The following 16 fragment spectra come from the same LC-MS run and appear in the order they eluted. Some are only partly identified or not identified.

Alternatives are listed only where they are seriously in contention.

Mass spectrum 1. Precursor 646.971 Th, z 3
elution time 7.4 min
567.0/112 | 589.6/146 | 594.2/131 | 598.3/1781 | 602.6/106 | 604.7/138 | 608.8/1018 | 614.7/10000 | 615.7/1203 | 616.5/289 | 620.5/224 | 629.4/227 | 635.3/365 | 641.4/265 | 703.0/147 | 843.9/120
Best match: (+229.16)-HAS(+79.97)GSGGSGGGSREGTLR
Certainty: long shot, 20%
Next best: (+229.16)-HASGS(+79.97)GGSGGGSREGTLR (long shot, 15%); (+229.16)-HASGSGGSGGGS(+79.97)REGTLR (long shot, 10%); (+229.16)-HASGSGGS(+79.97)GGGSREGTLR (long shot, 10%); none of these (toss-up, 45%)
The fragments leave the site open.
Peak labels (first sequence): 614.7 = precursor-H3PO4 3+

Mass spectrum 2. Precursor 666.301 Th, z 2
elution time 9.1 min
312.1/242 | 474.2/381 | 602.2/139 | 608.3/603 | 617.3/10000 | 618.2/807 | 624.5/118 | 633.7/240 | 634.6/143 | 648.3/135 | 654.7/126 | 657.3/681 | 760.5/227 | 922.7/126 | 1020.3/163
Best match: (+229.16)-EDHS(+79.97)LEHR
Certainty: very likely, 90%
Mods: a TMT 6/10/11-plex tag on the N-terminus and phosphorylation on S4; Calculated monoisotopic mass: 1330.5870 Da; Organism: Mus musculus
Peak labels: 312.1 = y2 | 474.2 = b2 | 1020.3 = b6 | 760.5 = y6-H3PO4 | 617.3 = precursor-H3PO4 2+ | 657.3 = precursor-H2O 2+

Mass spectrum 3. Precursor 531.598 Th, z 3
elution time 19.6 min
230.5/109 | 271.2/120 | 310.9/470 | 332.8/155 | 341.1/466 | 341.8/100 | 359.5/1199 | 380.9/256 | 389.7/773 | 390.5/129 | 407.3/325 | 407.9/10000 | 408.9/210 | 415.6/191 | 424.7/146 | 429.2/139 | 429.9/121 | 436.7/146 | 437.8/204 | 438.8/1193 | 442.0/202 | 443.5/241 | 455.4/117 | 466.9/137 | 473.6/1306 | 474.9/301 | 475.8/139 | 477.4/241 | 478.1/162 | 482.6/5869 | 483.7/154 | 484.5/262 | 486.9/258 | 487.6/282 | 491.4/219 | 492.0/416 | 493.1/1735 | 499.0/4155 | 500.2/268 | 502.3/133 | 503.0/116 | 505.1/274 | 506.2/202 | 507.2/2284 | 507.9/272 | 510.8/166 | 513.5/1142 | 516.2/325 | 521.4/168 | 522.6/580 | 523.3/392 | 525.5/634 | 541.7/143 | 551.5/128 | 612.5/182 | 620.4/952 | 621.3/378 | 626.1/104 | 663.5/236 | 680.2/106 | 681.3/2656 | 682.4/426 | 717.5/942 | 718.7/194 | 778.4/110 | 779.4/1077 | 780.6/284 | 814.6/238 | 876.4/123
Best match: (+229.16)-HSSS(+79.97)APPPPPPGR
Certainty: likely, 65%
Next best: (+229.16)-HSS(+79.97)SAPPPPPPGR (long shot, 15%); (+229.16)-HS(+79.97)SSAPPPPPPGR (long shot, 15%)
The fragments leave the site open.
Organism: Mus musculus
Peak labels (first sequence): 620.4 = y6 | 310.9 = y6 2+ | 717.5 = y7 | 359.5 = y7 2+ | 814.6 = y8 | 407.9 = y8 2+ | 443.5 = y9 2+ | 779.4 = b5 | 486.9 = b8-H3PO4 2+ | 513.5 = a3 | 681.3 = b11 2+ or b5-H3PO4 | 499.0 = precursor-H3PO4 3+ | 621.3 = y6 isotope | 780.6 = b5 isotope

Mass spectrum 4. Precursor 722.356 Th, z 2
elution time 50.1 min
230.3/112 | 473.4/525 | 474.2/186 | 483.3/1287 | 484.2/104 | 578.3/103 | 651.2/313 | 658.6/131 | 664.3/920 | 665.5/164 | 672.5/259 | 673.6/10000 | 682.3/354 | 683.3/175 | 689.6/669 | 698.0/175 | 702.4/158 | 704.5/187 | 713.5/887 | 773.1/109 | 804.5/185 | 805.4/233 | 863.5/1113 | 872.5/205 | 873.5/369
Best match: (+229.16)-AIS(+79.97)PTSATSSGR
Certainty: very likely, 90%
Mods: a TMT 6/10/11-plex tag on the N-terminus and phosphorylation on S3; Calculated monoisotopic mass: 1442.6969 Da; Organism: Mus musculus
Peak labels: 863.5 = y9 | 483.3 = b3-H3PO4 | 673.6 = precursor-H3PO4 2+ | 713.5 = precursor-H2O 2+ | 484.2 = b3-H3PO4 isotope

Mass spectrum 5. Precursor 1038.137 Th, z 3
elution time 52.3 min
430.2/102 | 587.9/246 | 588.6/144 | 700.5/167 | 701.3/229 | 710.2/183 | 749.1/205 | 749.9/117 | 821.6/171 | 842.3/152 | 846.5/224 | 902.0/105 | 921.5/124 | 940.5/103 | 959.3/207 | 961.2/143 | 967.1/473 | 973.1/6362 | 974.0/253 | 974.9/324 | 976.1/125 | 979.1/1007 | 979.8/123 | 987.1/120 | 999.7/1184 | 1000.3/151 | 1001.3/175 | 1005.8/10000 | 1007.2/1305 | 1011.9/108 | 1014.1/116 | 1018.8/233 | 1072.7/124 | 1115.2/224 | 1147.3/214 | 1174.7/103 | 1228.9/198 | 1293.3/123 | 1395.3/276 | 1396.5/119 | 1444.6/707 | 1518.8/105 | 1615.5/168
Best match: (+229.16)-AEEEGGS(+79.97)EEEGSDRS(+79.97)PQESK(+229.16)K(+229.16)
Certainty: toss-up, 60%
Next best: (+229.16)-AEEEGGSEEEGS(+79.97)DRS(+79.97)PQESK(+229.16)K(+229.16) (long shot, 30%); none of these (long shot, 10%)
The fragments leave the site open.
Organism: Mus musculus
Peak labels (first sequence): 587.9 = y6 2+ | 1018.8 = b16 2+ | 959.3 = y13-H3PO4 2+ | 1005.8 = precursor-H3PO4 3+

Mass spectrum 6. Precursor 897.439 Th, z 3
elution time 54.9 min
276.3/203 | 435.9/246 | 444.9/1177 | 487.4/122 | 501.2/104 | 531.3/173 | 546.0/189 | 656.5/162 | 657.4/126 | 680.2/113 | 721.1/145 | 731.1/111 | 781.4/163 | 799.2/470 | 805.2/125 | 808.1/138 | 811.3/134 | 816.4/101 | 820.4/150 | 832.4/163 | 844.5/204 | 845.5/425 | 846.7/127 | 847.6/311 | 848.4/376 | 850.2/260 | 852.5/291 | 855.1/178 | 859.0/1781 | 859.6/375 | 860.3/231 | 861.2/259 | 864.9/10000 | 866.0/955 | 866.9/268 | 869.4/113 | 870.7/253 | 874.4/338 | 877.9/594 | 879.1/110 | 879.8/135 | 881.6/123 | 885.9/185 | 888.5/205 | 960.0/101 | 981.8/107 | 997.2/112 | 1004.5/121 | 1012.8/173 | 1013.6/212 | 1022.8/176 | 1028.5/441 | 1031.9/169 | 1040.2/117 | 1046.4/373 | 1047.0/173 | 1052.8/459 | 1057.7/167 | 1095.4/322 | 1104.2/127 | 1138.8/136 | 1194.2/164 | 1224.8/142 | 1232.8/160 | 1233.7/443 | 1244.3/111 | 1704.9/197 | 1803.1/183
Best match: (+229.16)-RDSSESQLAS(+79.97)TESDK(+229.16)PTTGR
Certainty: long shot, 30%
Next best: (+229.16)-RDSSESQLASTES(+79.97)DK(+229.16)PTTGR (long shot, 20%); (+229.16)-RDSSESQLAST(+79.97)ESDK(+229.16)PTTGR (long shot, 20%); (+229.16)-RDSS(+79.97)ESQLASTESDK(+229.16)PTTGR (long shot, 5%); none of these (long shot, 25%)
The fragments leave the site open.
Peak labels (first sequence): 888.5 = y6 | 444.9 = y6 2+ | 1095.4 = y18 2+ | 844.5 = b13 2+ | 870.7 = y6-H2O | 1046.4 = y18-H3PO4 2+ | 874.4 = b6-NH3 | 1704.9 = b14-H3PO4 | 864.9 = precursor-H3PO4 3+

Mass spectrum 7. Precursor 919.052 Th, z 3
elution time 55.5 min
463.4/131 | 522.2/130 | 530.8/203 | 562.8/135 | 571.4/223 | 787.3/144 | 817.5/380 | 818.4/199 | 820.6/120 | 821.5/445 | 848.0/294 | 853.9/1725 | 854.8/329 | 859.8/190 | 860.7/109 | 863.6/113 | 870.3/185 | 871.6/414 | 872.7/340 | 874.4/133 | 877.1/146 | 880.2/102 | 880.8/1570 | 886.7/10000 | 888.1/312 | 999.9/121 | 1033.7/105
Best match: (+229.16)-AEEEGGS(+79.97)EEEGSDRS(+79.97)PQESK(+229.16)
Certainty: long shot, 30%
Next best: (+229.16)-AEEEGGSEEEGS(+79.97)DRS(+79.97)PQESK(+229.16) (long shot, 30%); (+229.16)-AEEEGGS(+79.97)EEEGS(+79.97)DRSPQESK(+229.16) (long shot, 25%); none of these (long shot, 15%)
The fragments leave the site open.
Organism: Mus musculus
Peak labels (first sequence): 817.5 = y5 | 871.6 = b7-H3PO4 | 886.7 = precursor-H3PO4 3+ | 818.4 = y5 isotope

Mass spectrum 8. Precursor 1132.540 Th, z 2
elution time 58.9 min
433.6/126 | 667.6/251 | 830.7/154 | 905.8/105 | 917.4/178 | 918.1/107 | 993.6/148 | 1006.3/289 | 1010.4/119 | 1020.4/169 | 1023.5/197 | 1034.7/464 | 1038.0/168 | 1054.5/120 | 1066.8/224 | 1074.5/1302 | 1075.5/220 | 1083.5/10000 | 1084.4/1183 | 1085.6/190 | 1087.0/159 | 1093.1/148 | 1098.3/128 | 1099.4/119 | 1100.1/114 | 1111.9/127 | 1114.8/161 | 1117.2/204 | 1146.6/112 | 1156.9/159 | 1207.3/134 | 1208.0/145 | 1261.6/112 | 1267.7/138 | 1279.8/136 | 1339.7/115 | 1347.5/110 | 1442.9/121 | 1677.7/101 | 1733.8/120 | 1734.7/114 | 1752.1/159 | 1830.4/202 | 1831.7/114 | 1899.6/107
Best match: (+229.16)-K(+229.16)GTGDC(+57.02)S(+79.97)DEEVDGK(+229.16)
Certainty: very likely, 85%
Next best: (+229.16)-K(+229.16)GT(+79.97)GDC(+57.02)SDEEVDGK(+229.16) (long shot, 5%)
The fragments leave the site open.
Mods: a TMT 6/10/11-plex tag on the N-terminus, a TMT 6/10/11-plex tag on K1, carbamidomethylation on C6, phosphorylation on S7 and a TMT 6/10/11-plex tag on K14; Calculated monoisotopic mass: 2263.0648 Da; Organism: Mus musculus
Peak labels (first sequence): 1146.6 = b7-H3PO4 | 1261.6 = b8-H3PO4 | 1733.8 = b12-H3PO4 | 1083.5 = precursor-H3PO4 2+ | 1734.7 = b12-H3PO4 isotope

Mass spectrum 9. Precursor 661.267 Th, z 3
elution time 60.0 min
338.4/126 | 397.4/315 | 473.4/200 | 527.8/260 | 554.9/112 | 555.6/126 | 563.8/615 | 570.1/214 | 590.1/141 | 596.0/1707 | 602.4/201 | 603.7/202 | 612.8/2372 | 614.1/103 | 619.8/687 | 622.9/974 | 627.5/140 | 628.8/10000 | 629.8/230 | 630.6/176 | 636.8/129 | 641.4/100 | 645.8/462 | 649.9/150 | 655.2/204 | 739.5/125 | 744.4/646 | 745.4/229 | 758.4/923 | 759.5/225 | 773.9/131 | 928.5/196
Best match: (+229.16)-YHGHS(+79.97)MSDPGVS(+79.97)YR
Certainty: toss-up, 50%
Next best: (+229.16)-YHGHSMS(+79.97)DPGVS(+79.97)YR (long shot, 20%); (+229.16)-Y(+79.97)HGHSMSDPGVS(+79.97)YR (long shot, 10%); (+229.16)-YHGHS(+79.97)MSDPGVSY(+79.97)R (long shot, 10%)
The fragments leave the site open.
Organism: Mus musculus
Peak labels (first sequence): 758.4 = y6 | 612.8 = b8 2+ | 397.4 = b5-H3PO4 2+ | 563.8 = b8-H3PO4 2+ | 628.8 = precursor-H3PO4 3+ | 759.5 = y6 isotope

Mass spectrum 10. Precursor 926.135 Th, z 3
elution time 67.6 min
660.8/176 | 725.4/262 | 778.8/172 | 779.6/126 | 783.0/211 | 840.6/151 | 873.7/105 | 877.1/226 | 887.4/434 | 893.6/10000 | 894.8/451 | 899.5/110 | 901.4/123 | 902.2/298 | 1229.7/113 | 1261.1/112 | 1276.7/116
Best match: (+229.16)-DK(+229.16)EVS(+79.97)DDEAEEK(+229.16)EEK(+229.16)
Certainty: very likely, 90%
Mods: a TMT 6/10/11-plex tag on the N-terminus, a TMT 6/10/11-plex tag on K2, phosphorylation on S5, a TMT 6/10/11-plex tag on K12 and a TMT 6/10/11-plex tag on K15; Calculated monoisotopic mass: 2775.3875 Da; Organism: Mus musculus
Peak labels: 783.0 = y9 2+ | 1229.7 = b7-H3PO4

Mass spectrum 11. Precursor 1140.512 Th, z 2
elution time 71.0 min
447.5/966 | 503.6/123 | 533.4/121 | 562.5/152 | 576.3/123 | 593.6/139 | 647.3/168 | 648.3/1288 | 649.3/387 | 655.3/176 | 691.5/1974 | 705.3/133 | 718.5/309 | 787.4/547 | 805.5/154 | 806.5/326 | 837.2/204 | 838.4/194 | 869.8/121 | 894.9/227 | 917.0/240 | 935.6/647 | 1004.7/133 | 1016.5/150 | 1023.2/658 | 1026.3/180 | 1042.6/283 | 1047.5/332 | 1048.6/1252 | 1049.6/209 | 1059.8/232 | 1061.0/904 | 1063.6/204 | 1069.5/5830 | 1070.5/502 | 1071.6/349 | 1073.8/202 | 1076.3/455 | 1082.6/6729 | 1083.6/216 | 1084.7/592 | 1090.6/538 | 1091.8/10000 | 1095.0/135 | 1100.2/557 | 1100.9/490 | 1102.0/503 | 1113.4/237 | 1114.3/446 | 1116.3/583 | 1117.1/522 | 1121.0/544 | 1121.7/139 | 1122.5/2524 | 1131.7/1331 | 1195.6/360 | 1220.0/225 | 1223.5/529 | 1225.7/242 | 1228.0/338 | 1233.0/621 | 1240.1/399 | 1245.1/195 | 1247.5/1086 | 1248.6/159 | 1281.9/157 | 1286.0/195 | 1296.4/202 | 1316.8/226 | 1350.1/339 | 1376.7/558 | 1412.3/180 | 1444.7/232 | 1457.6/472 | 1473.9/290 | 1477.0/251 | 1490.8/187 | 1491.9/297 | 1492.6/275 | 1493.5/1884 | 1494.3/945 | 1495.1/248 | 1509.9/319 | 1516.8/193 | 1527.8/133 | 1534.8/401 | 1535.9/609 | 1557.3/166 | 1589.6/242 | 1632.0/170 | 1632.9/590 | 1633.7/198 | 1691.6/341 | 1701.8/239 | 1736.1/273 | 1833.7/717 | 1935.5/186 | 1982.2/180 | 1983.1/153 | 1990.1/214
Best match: (+229.16)-ESSDST(+79.97)NTTIEDEDAK(+229.16)
Certainty: toss-up, 40%
Next best: (+229.16)-ESSDS(+79.97)TNTTIEDEDAK(+229.16) (long shot, 20%); (+229.16)-ESSDSTNT(+79.97)TIEDEDAK(+229.16) (long shot, 15%); (+229.16)-ESSDSTNTT(+79.97)IEDEDAK(+229.16) (long shot, 15%)
The fragments leave the site open.
Organism: Mus musculus
Peak labels (first sequence): 447.5 = y2 | 562.5 = y3 | 691.5 = y4 | 806.5 = y5 | 935.6 = y6 | 1048.6 = y7 | 1632.9 = y12 | 648.3 = b4 | 1589.6 = b12 | 1833.7 = b14 | 1534.8 = y12-H3PO4 | 1113.4 = b8-H2O | 1247.5 = b10-H3PO4 | 1376.7 = b11-H3PO4 | 1457.6 = b11-NH3 | 1491.9 = b12-H3PO4 | 1701.8 = b13-NH3 | 1091.8 = precursor-H3PO4 2+ | 649.3 = b4 isotope | 1049.6 = y7 isotope | 1248.6 = b10-H3PO4 isotope

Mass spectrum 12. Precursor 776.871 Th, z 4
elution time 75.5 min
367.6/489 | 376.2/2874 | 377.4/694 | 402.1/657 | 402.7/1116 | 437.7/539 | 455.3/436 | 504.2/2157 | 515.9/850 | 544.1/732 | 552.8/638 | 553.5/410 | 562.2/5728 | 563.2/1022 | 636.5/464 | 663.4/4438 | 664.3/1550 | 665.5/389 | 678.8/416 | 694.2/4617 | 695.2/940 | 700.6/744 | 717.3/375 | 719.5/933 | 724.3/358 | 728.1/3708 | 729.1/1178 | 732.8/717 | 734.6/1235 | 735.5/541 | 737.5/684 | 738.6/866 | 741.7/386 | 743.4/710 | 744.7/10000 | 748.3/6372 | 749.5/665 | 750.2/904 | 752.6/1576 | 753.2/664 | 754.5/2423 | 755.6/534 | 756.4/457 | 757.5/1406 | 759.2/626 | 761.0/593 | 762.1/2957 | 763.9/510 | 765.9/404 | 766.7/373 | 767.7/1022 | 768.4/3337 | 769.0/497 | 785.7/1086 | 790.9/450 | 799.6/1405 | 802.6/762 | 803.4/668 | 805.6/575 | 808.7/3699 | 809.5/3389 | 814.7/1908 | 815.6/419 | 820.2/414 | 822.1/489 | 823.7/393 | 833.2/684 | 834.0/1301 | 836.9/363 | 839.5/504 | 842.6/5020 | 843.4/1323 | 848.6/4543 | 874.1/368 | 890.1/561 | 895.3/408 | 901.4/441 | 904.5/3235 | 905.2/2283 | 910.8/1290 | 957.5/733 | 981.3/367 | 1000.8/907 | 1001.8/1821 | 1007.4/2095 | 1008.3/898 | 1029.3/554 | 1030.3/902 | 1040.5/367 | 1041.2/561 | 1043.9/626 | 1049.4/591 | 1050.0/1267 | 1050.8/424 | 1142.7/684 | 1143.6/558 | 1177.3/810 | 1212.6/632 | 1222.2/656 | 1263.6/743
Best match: (+229.16)-THSVS(+79.97)ADPSC(+57.02)RPGPGGQGPESATWK(+229.16)
Certainty: toss-up, 40%
Next best: (+229.16)-THS(+79.97)VSADPSC(+57.02)RPGPGGQGPESATWK(+229.16) (long shot, 35%); (+229.16)-T(+79.97)HSVSADPSC(+57.02)RPGPGGQGPESATWK(+229.16) (long shot, 15%)
The fragments leave the site open.
Organism: Mus musculus
Peak labels (first sequence): 376.2 = y1 | 562.2 = y2 | 663.4 = y3 | 734.6 = y4 | 799.6 = y14 2+ | 957.5 = y16 2+ | 1049.4 = y18 2+ | 738.6 = y19 3+ | 1007.4 = b7 | 814.7 = b22 3+ | 848.6 = b23 3+ | 455.3 = b7-H3PO4 2+ | 504.2 = b7 2+ or b8-H3PO4 2+ | 762.1 = y20 3+ or b20 3+ | 1000.8 = b17 2+ or y17 2+ | 752.6 = precursor-H3PO4 4+ | 377.4 = y1 isotope | 563.2 = y2 isotope | 664.3 = y3 isotope | 735.5 = y4 isotope | 1008.3 = b7 isotope

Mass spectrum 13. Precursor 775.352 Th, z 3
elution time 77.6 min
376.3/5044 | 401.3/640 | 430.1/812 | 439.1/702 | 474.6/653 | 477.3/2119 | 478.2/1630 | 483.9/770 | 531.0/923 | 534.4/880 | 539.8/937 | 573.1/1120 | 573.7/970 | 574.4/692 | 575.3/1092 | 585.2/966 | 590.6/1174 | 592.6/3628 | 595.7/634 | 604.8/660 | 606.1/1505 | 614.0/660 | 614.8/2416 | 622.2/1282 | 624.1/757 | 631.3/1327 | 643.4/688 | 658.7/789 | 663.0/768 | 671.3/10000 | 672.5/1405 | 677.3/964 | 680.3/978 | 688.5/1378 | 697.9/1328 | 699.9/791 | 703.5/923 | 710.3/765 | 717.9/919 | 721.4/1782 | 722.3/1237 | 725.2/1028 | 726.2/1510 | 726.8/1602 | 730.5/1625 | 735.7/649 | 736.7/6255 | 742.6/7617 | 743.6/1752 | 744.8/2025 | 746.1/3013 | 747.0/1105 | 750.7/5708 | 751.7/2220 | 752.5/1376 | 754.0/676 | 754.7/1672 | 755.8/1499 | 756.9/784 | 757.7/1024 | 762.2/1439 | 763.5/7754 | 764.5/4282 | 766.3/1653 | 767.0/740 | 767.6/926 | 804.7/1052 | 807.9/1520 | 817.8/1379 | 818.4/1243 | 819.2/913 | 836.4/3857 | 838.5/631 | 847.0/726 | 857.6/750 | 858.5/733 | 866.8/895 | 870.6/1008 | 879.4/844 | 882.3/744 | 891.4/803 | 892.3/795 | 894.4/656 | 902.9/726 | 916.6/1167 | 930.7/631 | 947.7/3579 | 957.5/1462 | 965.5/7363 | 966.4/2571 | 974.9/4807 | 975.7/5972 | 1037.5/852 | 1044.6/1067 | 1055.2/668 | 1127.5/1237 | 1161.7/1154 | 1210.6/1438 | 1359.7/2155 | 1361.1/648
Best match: (+229.16)-ES(+79.97)SESTNTTIEDEDTK(+229.16)
Certainty: toss-up, 40%
Next best: (+229.16)-ESS(+79.97)ESTNTTIEDEDTK(+229.16) (toss-up, 40%); (+229.16)-ESSES(+79.97)TNTTIEDEDTK(+229.16) (long shot, 10%)
The fragments leave the site open.
Organism: Mus musculus
Peak labels (first sequence): 376.3 = y1 | 477.3 = y2 | 592.6 = y3 | 721.4 = y4 | 836.4 = y5 | 965.5 = y6 | 539.8 = y7 2+ | 590.6 = y8 2+ | 697.9 = y10 2+ | 1044.6 = b7 | 1359.7 = b10 | 680.3 = b10 2+ | 744.8 = b11 2+ | 866.8 = b13 2+ | 974.9 = b15 2+ | 574.4 = y3-H2O | 1161.7 = y8-H2O | 1127.5 = b8-H2O | 614.8 = b9-H2O 2+ | 631.3 = b10-H3PO4 2+ | 671.3 = b10-H2O 2+ | 585.2 = a3 | 575.3 = b9-H3PO4 2+ or y3-NH3 | 742.6 = precursor-H3PO4 3+ | 966.4 = y6 isotope

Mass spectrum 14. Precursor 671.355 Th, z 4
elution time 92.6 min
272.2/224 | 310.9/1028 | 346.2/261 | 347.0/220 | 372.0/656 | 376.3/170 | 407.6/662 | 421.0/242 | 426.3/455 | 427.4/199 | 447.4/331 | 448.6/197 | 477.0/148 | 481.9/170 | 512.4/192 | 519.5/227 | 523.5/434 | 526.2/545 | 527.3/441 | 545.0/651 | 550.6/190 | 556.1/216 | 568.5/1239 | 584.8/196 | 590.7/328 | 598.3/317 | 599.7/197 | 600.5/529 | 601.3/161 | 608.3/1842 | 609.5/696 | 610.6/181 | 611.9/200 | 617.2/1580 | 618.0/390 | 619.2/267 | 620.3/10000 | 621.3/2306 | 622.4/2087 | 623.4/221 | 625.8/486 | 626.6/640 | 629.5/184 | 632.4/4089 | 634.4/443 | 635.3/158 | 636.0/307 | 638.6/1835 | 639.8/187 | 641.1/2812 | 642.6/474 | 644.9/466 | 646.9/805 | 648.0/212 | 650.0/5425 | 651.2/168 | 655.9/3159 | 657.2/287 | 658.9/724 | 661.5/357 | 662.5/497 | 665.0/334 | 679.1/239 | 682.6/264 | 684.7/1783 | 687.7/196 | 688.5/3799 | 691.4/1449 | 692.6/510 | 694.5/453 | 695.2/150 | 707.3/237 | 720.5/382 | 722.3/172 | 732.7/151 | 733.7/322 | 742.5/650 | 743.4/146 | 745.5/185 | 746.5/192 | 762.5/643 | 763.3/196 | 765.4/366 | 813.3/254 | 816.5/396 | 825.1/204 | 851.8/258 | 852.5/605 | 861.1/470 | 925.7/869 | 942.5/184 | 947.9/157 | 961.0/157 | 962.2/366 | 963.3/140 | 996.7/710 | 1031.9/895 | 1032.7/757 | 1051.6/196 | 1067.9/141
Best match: (+229.16)-DLAAAAAQK(+229.16)S(+79.97)PSAEAAAPPPGPR
Certainty: very likely, 90%
Next best: (+229.16)-DLAAAAAQK(+229.16)SPS(+79.97)AEAAAPPPGPR (long shot, 5%)
The fragments leave the site open.
Mods: a TMT 6/10/11-plex tag on the N-terminus, a TMT 6/10/11-plex tag on K9 and phosphorylation on S10; Calculated monoisotopic mass: 2681.3944 Da; Organism: Mus musculus
Peak labels (first sequence): 272.2 = y2 | 426.3 = y4 | 620.3 = y6 | 310.9 = y6 2+ | 691.4 = y7 | 762.5 = y8 | 742.5 = b6 | 813.3 = b7 | 650.0 = b9 2+ | 925.7 = b14 2+ | 684.7 = b10-H3PO4 2+ | 1031.9 = b17 2+ or b18-H3PO4 2+ | 646.9 = precursor-H3PO4 4+ | 621.3 = y6 isotope | 692.6 = y7 isotope | 743.4 = b6 isotope | 763.3 = y8 isotope

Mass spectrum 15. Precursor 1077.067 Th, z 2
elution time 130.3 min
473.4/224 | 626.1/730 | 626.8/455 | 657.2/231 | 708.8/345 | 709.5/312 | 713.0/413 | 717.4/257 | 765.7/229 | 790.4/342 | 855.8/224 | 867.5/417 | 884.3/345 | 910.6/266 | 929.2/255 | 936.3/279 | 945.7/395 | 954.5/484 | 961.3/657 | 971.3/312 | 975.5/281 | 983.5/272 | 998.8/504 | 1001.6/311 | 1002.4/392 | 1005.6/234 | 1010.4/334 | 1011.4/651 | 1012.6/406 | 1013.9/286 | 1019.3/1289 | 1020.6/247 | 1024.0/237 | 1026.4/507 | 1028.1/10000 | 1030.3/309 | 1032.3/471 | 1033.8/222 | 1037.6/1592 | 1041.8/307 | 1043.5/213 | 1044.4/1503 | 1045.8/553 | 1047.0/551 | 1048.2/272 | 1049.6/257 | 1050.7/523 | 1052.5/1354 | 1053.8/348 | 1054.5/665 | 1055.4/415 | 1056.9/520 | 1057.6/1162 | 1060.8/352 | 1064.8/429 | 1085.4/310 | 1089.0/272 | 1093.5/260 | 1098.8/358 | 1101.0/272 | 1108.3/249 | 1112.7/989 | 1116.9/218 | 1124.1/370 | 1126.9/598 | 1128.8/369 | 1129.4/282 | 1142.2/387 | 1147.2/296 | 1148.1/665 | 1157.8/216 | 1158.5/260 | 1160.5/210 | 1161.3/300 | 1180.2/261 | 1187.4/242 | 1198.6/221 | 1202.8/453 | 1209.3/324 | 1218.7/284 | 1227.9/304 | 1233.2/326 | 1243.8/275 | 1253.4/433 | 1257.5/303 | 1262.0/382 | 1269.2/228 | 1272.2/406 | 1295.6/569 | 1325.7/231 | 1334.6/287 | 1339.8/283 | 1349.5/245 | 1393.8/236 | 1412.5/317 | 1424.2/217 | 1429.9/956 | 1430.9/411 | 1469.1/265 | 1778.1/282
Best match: (+229.16)-QAQS(+79.97)PGGVSSEVEVLK(+229.16)
Certainty: toss-up, 50%
Next best: (+229.16)-QAQSPGGVSS(+79.97)EVEVLK(+229.16) (long shot, 25%); (+229.16)-QAQSPGGVS(+79.97)SEVEVLK(+229.16) (long shot, 15%)
The fragments leave the site open.
Organism: Mus musculus
Peak labels (first sequence): 717.4 = y4 | 945.7 = y6 | 1218.7 = y9 | 1429.9 = y12 | 1028.1 = precursor-H3PO4 2+ | 1430.9 = y12 isotope

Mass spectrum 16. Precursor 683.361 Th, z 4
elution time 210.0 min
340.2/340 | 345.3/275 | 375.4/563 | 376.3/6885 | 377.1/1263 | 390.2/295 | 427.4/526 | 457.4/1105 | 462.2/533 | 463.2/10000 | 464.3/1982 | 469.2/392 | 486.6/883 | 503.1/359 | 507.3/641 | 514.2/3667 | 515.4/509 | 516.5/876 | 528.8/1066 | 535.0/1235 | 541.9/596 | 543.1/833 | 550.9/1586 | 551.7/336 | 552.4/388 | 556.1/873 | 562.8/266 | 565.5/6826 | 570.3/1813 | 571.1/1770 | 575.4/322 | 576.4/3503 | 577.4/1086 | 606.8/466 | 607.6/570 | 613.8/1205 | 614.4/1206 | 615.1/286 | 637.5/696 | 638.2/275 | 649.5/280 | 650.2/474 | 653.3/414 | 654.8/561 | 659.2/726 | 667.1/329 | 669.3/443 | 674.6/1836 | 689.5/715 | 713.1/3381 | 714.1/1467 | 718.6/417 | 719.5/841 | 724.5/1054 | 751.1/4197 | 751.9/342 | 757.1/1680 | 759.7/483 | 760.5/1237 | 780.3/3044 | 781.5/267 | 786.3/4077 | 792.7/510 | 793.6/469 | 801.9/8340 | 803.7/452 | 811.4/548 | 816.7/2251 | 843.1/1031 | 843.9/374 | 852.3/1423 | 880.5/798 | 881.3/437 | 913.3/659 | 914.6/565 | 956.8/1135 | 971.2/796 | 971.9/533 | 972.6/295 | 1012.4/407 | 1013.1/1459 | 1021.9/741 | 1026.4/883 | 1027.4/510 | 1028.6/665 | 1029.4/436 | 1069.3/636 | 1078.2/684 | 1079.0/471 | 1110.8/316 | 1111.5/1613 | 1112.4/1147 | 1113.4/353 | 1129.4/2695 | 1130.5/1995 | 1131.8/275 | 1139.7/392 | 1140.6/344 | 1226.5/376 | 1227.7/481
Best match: (+229.16)-TWT(+79.97)LC(+57.02)GTPEYLAPEIILSK(+229.16)
Certainty: toss-up, 60%
Next best: (+229.16)-T(+79.97)WTLC(+57.02)GTPEYLAPEIILSK(+229.16) (long shot, 30%); (+229.16)-TWTLC(+57.02)GT(+79.97)PEYLAPEIILSK(+229.16) (long shot, 5%)
The fragments leave the site open.
Peak labels (first sequence): 376.3 = y1 | 463.2 = y2 | 576.4 = y3 | 689.5 = y4 | 801.9 = y12 2+ | 880.5 = y14 2+ | 811.4 = b4 | 971.2 = b5 | 1129.4 = b7 | 1226.5 = b8 | 816.7 = b11 2+ | 1111.5 = b7-H2O | 751.1 = b10-H2O 2+ | 843.1 = b12-H2O 2+ or y13-H2O 2+ | 852.3 = y13 2+ or b12 2+ | 377.1 = y1 isotope | 464.3 = y2 isotope | 577.4 = y3 isotope | 1112.4 = b7-H2O isotope | 1130.5 = b7 isotope

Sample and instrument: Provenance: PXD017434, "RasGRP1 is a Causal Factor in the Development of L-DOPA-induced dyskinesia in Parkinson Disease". Species sampled: Mus musculus. Sample conditions: material: striatum; treatment: L-DOPA; extract: phosphopeptide enrichment (Fe-NTA). Peptides were produced with trypsin as the protease. Spectra from Orbitrap Fusion, fragmentation method CID. Fragment masses are of low resolution, good to about 0.5 m/z.